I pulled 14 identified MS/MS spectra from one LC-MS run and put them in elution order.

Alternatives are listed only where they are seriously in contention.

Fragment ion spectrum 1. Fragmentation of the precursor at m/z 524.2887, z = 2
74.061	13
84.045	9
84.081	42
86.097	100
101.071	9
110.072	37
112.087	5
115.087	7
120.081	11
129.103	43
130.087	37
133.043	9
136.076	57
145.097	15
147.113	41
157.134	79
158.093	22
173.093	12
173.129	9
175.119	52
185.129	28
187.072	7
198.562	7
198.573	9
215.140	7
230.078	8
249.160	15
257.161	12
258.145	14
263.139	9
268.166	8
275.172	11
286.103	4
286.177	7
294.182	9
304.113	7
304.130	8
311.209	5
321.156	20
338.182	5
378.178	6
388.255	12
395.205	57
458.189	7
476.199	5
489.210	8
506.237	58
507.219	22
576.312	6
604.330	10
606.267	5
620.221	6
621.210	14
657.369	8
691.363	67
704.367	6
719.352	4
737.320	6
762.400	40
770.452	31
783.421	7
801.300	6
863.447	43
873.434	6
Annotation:
* 147.113 = y1
* 275.172 = y2
* 388.255 = y3
* 604.330 = y5
* 691.363 = y6
* 762.400 = y7
* 863.447 = y8
* 185.129 = b2
* 286.177 = b3
* 129.103 = y1-H2O
* 130.087 = y1-NH3
* 257.161 = y2-H2O
* 258.145 = y2-NH3
* 268.166 = b3-H2O
* 157.134 = a2
* 286.103 = SSE-H2O internal
* 304.113 = SSE internal
* 74.061 = Imm-T
* 84.045 = Imm-E-H2O
* 84.081 = Imm-K-NH3
* 86.097 = Imm-L/I
* 101.071 = Imm-Q
Candidate peptides:
#1 ALTASSEIQK [0.99]
Mods: none; Backbone bonds with an ion: 7 of 9; Precursor neutral mass: 1046.563 Da

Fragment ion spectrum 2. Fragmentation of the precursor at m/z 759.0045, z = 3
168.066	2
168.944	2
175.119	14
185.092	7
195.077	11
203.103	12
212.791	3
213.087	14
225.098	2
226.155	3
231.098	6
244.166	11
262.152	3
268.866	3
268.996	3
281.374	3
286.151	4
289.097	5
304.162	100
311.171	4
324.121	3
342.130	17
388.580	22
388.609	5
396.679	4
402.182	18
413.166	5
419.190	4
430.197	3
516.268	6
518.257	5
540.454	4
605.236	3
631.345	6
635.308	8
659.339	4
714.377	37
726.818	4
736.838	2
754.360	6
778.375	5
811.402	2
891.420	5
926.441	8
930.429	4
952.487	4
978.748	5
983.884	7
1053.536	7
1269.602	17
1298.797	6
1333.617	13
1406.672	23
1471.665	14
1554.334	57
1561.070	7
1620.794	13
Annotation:
* 175.119 = y1
* 304.162 = y2
* 419.190 = y3
* 518.257 = y4
* 631.345 = y5
* 778.375 = y6
* 1333.617 = y11
* 231.098 = b2
* 286.151 = y2-H2O
* 714.377 = y6-CH4SO
* 952.487 = y8-CH4SO
* 1053.536 = y9-CH4SO
* 1269.602 = y11-CH4SO
* 1406.672 = y12-CH4SO
* 1620.794 = y14-CH4SO
* 213.087 = b2-H2O
* 342.130 = b3-H2O
* 413.166 = b4-H2O
* 203.103 = a2
Candidate peptides:
#1 ETEAC[+57.0215]LTHSETTHM[+15.9949]LVDER [0.90]
Mods: carbamidomethylation on C5 and oxidation on M14; Backbone bonds with an ion: 8 of 18; Precursor neutral mass: 2273.992 Da

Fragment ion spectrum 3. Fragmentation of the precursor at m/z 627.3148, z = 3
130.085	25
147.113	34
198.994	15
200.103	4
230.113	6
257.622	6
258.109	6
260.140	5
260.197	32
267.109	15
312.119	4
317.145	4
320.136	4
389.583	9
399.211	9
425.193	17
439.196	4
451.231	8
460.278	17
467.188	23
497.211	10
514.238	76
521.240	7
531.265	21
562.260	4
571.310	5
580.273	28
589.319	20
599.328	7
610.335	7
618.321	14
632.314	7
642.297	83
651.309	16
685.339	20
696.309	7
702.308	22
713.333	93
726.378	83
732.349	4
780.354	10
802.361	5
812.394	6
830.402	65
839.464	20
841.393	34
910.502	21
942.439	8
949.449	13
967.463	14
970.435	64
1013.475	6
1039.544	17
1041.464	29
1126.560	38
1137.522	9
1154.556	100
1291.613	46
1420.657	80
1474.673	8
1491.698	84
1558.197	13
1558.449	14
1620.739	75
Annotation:
* 147.113 = y1
* 260.197 = y2
* 460.278 = y4
* 589.319 = y5
* 726.378 = y6
* 839.464 = y7
* 910.502 = y8
* 1039.544 = y9
* 399.211 = b3
* 514.238 = b4
* 257.622 = b4++
* 642.297 = b5
* 713.333 = b6
* 841.393 = b7
* 970.435 = b8
* 1041.464 = b9
* 521.240 = b9++
* 1154.556 = b10
* 1291.613 = b11
* 1420.657 = b12
* 1491.698 = b13
* 1620.739 = b14
* 130.085 = y1-NH3
* 571.310 = y5-H2O
* 497.211 = b4-NH3
* 696.309 = b6-NH3
* 1137.522 = b10-NH3
* 1474.673 = b13-NH3
* 802.361 = b14-NH3++
* 685.339 = a6
* 942.439 = a8
* 1013.475 = a9
* 1126.560 = a10
* 200.103 = QA internal
* 230.113 = QE-CO internal
* 258.109 = QE internal
* 267.109 = HE internal
* 451.231 = EALH internal
* 467.188 = HEAE internal
Candidate peptides:
#1 RQNDQAQEALHEAEIK [0.99]
Mods: none; Backbone bonds with an ion: 13 of 15; Precursor neutral mass: 1878.923 Da

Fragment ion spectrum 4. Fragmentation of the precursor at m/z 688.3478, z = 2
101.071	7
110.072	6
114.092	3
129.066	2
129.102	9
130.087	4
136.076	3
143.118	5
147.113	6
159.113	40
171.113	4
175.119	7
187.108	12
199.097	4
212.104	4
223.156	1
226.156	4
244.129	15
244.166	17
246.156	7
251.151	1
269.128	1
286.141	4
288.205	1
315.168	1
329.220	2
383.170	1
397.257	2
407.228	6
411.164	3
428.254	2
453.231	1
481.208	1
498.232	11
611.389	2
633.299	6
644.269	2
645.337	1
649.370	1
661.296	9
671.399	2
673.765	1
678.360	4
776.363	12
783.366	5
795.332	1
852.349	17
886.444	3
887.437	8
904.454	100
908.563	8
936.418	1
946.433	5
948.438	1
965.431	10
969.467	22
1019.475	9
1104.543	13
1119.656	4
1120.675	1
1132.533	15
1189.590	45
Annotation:
* 147.113 = y1
* 244.166 = y2
* 407.228 = y3
* 678.360 = y5
* 904.454 = y7
* 1019.475 = y8
* 1189.590 = y10
* 187.108 = b2
* 244.129 = b3
* 969.467 = b9
* 1132.533 = b10
* 129.102 = y1-H2O
* 130.087 = y1-NH3
* 226.156 = y2-H2O
* 886.444 = y7-H2O
* 887.437 = y7-NH3
* 159.113 = a2
* 143.118 = GL-CO internal
* 171.113 = GL internal
* 286.141 = GLD internal
* 498.232 = DPER internal
* 661.296 = PERDY internal
* 136.076 = Imm-Y
Candidate peptides:
#1 SVGLDPERDYPK [0.99]
Mods: none; Backbone bonds with an ion: 8 of 11; Precursor neutral mass: 1374.681 Da

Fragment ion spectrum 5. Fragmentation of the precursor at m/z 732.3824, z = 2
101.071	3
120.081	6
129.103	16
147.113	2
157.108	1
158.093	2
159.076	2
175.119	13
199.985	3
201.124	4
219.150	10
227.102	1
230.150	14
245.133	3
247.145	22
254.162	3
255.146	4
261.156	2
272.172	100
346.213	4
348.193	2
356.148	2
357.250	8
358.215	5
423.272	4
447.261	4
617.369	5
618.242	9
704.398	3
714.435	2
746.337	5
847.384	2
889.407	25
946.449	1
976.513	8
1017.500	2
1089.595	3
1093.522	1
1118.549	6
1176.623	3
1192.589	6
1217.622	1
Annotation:
* 175.119 = y1
* 272.172 = y2
* 889.407 = y7
* 1017.500 = y8
* 1118.549 = y9
* 1217.622 = y10
* 247.145 = b2
* 346.213 = b3
* 447.261 = b4
* 1192.589 = b10
* 157.108 = y1-H2O
* 158.093 = y1-NH3
* 254.162 = y2-H2O
* 255.146 = y2-NH3
* 219.150 = a2
* 201.124 = VT internal
* 227.102 = PE internal
* 230.150 = TK internal
* 348.193 = FVT internal
* 356.148 = PEE internal
* 618.242 = PEEFD internal
* 120.081 = Imm-F
Candidate peptides:
#1 VFVTKPEEFDPR [0.99]
Mods: none; Backbone bonds with an ion: 6 of 11; Precursor neutral mass: 1462.750 Da

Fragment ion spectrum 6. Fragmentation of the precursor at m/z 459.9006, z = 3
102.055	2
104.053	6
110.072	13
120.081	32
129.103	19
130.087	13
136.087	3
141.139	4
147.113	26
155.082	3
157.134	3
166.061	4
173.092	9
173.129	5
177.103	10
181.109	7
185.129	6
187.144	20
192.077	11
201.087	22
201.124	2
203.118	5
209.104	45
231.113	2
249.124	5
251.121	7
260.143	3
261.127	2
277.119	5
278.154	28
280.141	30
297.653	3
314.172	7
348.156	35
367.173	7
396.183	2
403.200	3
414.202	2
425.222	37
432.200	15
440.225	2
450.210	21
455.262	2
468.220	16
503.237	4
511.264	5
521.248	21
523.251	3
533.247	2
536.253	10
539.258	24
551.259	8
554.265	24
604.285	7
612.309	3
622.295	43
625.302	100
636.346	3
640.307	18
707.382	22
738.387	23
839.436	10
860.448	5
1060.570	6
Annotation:
* 147.113 = y1
* 278.154 = y2
* 425.222 = y3
* 554.265 = y4
* 625.302 = y5
* 738.387 = y6
* 839.436 = y7
* 209.104 = b2
* 280.141 = b3
* 367.173 = b4
* 468.220 = b5
* 539.258 = b6
* 640.307 = b7
* 129.103 = y1-H2O
* 130.087 = y1-NH3
* 260.143 = y2-H2O
* 261.127 = y2-NH3
* 536.253 = y4-H2O
* 450.210 = b5-H2O
* 521.248 = b6-H2O
* 622.295 = b7-H2O
* 181.109 = a2
* 440.225 = a5
* 511.264 = a6
* 612.309 = a7
* 155.082 = TA-H2O internal
* 157.134 = IA-CO internal
* 173.092 = TA internal
* 185.129 = IA internal
* 201.087 = AE internal
* 249.124 = EF-CO internal
* 277.119 = EF internal
* 314.172 = IAE internal
* 348.156 = AEF internal
* 102.055 = Imm-E
* 104.053 = Imm-M
* 110.072 = Imm-H
* 120.081 = Imm-F
Candidate peptides:
#1 AHASTATIAEFMK [0.99]
Mods: none; Backbone bonds with an ion: 11 of 12; Precursor neutral mass: 1376.680 Da

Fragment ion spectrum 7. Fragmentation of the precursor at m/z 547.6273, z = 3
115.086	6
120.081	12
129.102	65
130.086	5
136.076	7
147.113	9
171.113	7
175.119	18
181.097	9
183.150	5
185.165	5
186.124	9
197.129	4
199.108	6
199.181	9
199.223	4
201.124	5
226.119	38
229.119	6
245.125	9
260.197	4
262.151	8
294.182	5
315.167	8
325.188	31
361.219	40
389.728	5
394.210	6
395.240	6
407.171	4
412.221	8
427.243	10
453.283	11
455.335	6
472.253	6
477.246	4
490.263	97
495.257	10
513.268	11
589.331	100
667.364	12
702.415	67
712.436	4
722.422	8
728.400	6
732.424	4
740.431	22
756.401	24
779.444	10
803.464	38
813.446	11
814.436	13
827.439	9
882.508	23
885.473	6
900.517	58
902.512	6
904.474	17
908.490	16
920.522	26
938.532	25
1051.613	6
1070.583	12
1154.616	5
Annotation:
* 175.119 = y1
* 667.364 = y5
* 814.436 = y6
* 885.473 = y7
* 427.243 = b4
* 756.401 = b7
* 827.439 = b8
* 262.151 = b5-NH3++
* 120.081 = Imm-F
Candidate peptides:
#1 RGVNLSEAFNQIHR [0.90]
Mods: none; Backbone bonds with an ion: 5 of 13; Precursor neutral mass: 1639.860 Da
Likely co-fragmented peptide: KVPQVSTPTLVEVSR (3+), giving y3 361.219, b4 453.283, y4 490.263, y5 589.331, y6 702.415, b7 740.431, y7 803.464, y8 900.517, b9 938.532, b10 1051.613

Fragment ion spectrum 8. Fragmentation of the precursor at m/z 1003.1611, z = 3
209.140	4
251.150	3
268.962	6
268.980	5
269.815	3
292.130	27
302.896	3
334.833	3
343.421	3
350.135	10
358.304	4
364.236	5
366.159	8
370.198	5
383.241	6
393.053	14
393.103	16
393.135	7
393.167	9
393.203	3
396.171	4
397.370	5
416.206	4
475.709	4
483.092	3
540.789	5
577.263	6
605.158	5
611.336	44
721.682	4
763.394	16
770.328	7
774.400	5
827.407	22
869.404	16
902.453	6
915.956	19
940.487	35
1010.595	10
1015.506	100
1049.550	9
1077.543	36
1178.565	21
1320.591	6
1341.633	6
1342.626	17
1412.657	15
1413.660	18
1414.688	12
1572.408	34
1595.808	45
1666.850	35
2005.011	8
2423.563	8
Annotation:
* 383.241 = y3
* 611.336 = y5
* 774.400 = y6
* 1015.506 = y9
* 1178.565 = y10
* 1341.633 = y11
* 350.135 = b3
* 577.263 = b5
* 827.407 = b7
* 940.487 = b8
* 1077.543 = b9
* 1595.808 = b14
* 1666.850 = b15
* 1049.550 = a9
* 251.150 = IH internal
* 292.130 = YQ internal
* 364.236 = IHL internal
* 366.159 = PMH internal
Candidate peptides:
#1 GEYQVIHLHPVNHAAYYPGSYPMHVK [0.90]
Mods: none; Backbone bonds with an ion: 12 of 25; Precursor neutral mass: 3006.461 Da

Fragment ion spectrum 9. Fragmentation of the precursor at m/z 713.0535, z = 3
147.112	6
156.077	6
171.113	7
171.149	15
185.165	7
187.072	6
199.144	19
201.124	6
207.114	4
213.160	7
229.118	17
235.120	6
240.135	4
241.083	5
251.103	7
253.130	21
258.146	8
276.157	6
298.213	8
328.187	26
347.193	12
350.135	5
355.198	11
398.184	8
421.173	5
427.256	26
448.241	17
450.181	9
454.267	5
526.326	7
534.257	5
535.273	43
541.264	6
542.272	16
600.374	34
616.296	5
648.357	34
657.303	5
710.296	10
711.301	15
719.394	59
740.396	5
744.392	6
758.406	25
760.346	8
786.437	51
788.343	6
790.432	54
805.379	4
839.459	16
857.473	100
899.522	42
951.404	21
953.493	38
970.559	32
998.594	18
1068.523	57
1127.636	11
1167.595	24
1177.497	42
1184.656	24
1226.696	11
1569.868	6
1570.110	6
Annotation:
* 147.112 = y1
* 276.157 = y2
* 347.193 = y3
* 448.241 = y4
* 535.273 = y5
* 648.357 = y6
* 719.394 = y7
* 790.432 = y8
* 953.493 = y9
* 1068.523 = y10
* 1167.595 = y11
* 758.406 = b7
* 857.473 = b8
* 970.559 = b9
* 1184.656 = b11
* 258.146 = y2-H2O
* 740.396 = b7-H2O
* 839.459 = b8-H2O
* 171.113 = AV internal
* 185.165 = VI-CO internal
* 201.124 = LS internal
* 213.160 = VI internal
* 328.187 = IVD internal
* 350.135 = DYA internal
* 421.173 = DYAA internal
Candidate peptides:
#1 IKQETSAVIVDYAALSTAEK [0.99]
Mods: none; Backbone bonds with an ion: 13 of 19; Precursor neutral mass: 2136.139 Da
Likely co-fragmented peptide: VVVEVIGEPSAVVK (2+), giving b2 199.144, b3 298.213, b4 427.256, b5 526.326, y6 600.374, y8 786.437, y9 899.522, y10 998.594, y11 1127.636, y12 1226.696

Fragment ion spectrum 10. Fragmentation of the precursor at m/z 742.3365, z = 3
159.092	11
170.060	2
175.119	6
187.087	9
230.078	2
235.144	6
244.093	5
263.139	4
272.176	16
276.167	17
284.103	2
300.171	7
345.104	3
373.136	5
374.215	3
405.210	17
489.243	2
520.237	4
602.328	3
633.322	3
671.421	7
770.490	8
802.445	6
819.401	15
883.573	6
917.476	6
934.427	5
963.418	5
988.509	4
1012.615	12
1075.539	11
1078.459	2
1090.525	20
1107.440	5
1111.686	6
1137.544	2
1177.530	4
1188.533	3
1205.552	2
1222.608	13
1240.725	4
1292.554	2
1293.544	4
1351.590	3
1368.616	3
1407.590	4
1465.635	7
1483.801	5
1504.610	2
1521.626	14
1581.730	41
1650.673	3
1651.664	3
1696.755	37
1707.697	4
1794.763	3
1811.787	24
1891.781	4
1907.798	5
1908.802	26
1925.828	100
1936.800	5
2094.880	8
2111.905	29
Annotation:
* 175.119 = y1
* 276.167 = y2
* 405.210 = y3
* 520.237 = y4
* 633.322 = y5
* 819.401 = y6
* 934.427 = y7
* 1090.525 = y8
* 1205.552 = y9
* 1368.616 = y10
* 1581.730 = y12
* 1696.755 = y13
* 1811.787 = y14
* 1925.828 = y15
* 963.418 = y15++
* 2111.905 = y16
* 300.171 = b2
* 1188.533 = y9-NH3
* 1351.590 = y10-NH3
* 1465.635 = y11-NH3
* 1794.763 = y14-NH3
* 1908.802 = y15-NH3
* 2094.880 = y16-NH3
* 272.176 = a2
* 230.078 = ND internal
* 345.104 = NDD internal
* 159.092 = Imm-W
Candidate peptides:
#1 LWNDDVNYDRDWIDETR [0.99]
Mods: none; Backbone bonds with an ion: 15 of 16; Precursor neutral mass: 2223.988 Da
Likely co-fragmented peptide: VYFSADSLIDAQR (2+), giving b2 263.139, y3 374.215, y4 489.243, y5 602.328, y7 802.445, y8 917.476, y9 988.509, y10 1075.539, y11 1222.608

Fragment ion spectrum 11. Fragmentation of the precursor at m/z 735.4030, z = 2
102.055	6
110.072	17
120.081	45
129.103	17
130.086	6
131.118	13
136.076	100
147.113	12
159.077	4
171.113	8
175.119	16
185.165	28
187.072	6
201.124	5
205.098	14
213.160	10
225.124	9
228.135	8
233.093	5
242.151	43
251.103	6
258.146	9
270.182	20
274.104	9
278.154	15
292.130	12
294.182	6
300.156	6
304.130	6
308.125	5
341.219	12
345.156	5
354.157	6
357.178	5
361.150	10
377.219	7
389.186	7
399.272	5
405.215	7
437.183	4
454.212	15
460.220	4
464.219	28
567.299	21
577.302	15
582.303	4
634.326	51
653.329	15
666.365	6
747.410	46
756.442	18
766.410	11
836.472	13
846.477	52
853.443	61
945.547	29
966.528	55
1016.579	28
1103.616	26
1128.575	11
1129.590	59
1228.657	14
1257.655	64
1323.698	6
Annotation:
* 175.119 = y1
* 653.329 = y5
* 766.410 = y6
* 853.443 = y7
* 966.528 = y8
* 1129.590 = y9
* 1257.655 = y11
* 213.160 = b2
* 270.182 = b3
* 341.219 = b4
* 185.165 = a2
* 242.151 = LGA internal
* 292.130 = GAY internal
* 405.215 = LGAY internal
* 136.076 = Imm-Y
Candidate peptides:
#1 VLGAYLSLSYLDR [0.99]
Mods: none; Backbone bonds with an ion: 8 of 12; Precursor neutral mass: 1468.791 Da
Likely co-fragmented peptide: FGYSAVVLGLGEMK (2+), giving y1 147.113, b2 205.098, y2 278.154, y4 464.219, y5 577.302, y6 634.326, y7 747.410, y8 846.477, y9 945.547, y10 1016.579, y11 1103.616, y13 1323.698

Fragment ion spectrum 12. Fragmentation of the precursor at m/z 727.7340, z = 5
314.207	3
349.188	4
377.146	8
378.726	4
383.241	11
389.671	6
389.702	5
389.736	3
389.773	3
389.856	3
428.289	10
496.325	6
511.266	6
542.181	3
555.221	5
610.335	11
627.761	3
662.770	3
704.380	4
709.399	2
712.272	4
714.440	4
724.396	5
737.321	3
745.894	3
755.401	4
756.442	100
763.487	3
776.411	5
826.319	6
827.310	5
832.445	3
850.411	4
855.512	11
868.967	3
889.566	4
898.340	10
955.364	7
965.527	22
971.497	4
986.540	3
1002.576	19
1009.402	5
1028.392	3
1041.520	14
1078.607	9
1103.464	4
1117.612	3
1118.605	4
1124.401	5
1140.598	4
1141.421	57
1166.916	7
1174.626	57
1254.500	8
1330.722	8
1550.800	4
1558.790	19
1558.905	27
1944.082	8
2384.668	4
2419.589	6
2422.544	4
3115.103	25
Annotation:
* 383.241 = y3
* 496.325 = y4
* 756.442 = y6
* 378.726 = y6++
* 855.512 = y7
* 1002.576 = y8
* 1117.612 = y9
* 1174.626 = y10
* 1330.722 = y12
* 1550.800 = y14
* 832.445 = y15++
* 826.319 = b7
* 955.364 = b8
* 1141.421 = b10
* 1254.500 = b11
* 627.761 = b11++
* 1124.401 = b10-NH3
* 662.770 = b12-NH3++
* 898.340 = b17-H2O++
* 511.266 = PYLH internal
* 610.335 = PYLHV internal
Candidate peptides:
#1 NEADC[+57.0215]HVEADISANDDGSALGYGVGDFVPYLHVK [0.90]
Mods: carbamidomethylation on C5; Backbone bonds with an ion: 14 of 33; Precursor neutral mass: 3633.634 Da

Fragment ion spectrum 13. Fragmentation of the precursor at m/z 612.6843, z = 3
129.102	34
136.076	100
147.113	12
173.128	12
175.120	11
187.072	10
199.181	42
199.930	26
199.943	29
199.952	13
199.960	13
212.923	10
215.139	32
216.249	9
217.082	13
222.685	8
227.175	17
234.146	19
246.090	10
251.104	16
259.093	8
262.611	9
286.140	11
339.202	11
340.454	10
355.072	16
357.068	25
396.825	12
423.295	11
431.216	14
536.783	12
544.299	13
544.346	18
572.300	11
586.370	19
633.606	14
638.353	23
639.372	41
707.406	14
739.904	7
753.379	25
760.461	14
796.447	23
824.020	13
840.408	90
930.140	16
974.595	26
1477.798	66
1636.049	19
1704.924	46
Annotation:
* 147.113 = y1
* 234.146 = y2
* 638.353 = y6
* 753.379 = y7
* 840.408 = y8
* 227.175 = b2
* 544.299 = b5
* 129.102 = y1-H2O
* 639.372 = b6-H2O
* 199.181 = a2
* 431.216 = LSET internal
Candidate peptides:
#1 LLSETLLLLSDFSGLSK [0.90]
Mods: none; Backbone bonds with an ion: 7 of 16; Precursor neutral mass: 1835.031 Da

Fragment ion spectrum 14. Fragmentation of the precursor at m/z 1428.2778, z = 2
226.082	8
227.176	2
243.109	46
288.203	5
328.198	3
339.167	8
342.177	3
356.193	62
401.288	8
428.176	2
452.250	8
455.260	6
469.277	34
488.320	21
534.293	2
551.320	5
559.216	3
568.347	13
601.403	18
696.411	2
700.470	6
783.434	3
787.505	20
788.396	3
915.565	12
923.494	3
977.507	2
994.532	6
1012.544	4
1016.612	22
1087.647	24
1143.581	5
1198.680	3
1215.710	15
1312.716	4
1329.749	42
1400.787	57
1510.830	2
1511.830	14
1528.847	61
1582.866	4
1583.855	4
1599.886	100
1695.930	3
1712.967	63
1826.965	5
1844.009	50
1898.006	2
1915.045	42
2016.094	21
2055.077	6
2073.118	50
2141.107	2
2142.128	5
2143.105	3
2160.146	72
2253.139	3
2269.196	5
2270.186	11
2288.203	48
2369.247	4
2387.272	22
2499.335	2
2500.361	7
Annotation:
* 288.203 = y2
* 401.288 = y3
* 488.320 = y4
* 601.403 = y5
* 700.470 = y6
* 787.505 = y7
* 915.565 = y8
* 1016.612 = y9
* 1087.647 = y10
* 1215.710 = y11
* 1329.749 = y12
* 1400.787 = y13
* 1528.847 = y14
* 1599.886 = y15
* 1712.967 = y16
* 1844.009 = y17
* 1915.045 = y18
* 2016.094 = y19
* 2073.118 = y20
* 2160.146 = y21
* 2288.203 = y22
* 2387.272 = y23
* 2500.361 = y24
* 243.109 = b2
* 356.193 = b3
* 469.277 = b4
* 568.347 = b5
* 696.411 = b6
* 783.434 = b7
* 1012.544 = b10
* 1143.581 = b11
* 1198.680 = y11-NH3
* 1312.716 = y12-NH3
* 1510.830 = y14-H2O
* 1511.830 = y14-NH3
* 1582.866 = y15-NH3
* 1695.930 = y16-NH3
* 1898.006 = y18-NH3
* 2142.128 = y21-H2O
* 2143.105 = y21-NH3
* 2270.186 = y22-H2O
* 2369.247 = y23-H2O
* 226.082 = b2-NH3
* 339.167 = b3-NH3
* 452.250 = b4-NH3
* 551.320 = b5-NH3
* 923.494 = b9-H2O
* 994.532 = b10-H2O
* 328.198 = a3
* 227.176 = IL internal
Candidate peptides:
#1 NQILVQSGTAMLAQANQATQSVLSLLR [0.99]
Mods: none; Backbone bonds with an ion: 24 of 26; Precursor neutral mass: 2854.541 Da

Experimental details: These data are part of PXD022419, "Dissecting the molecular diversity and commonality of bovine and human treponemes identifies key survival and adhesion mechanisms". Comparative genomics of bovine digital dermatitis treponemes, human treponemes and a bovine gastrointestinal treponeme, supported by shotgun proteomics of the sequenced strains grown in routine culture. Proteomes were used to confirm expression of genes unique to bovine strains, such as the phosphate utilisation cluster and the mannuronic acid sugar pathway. The sample: organism: Treponema phagedenis; material: cell pellet. Enzyme used for proteolysis: trypsin. The peptides were measured on Q Exactive.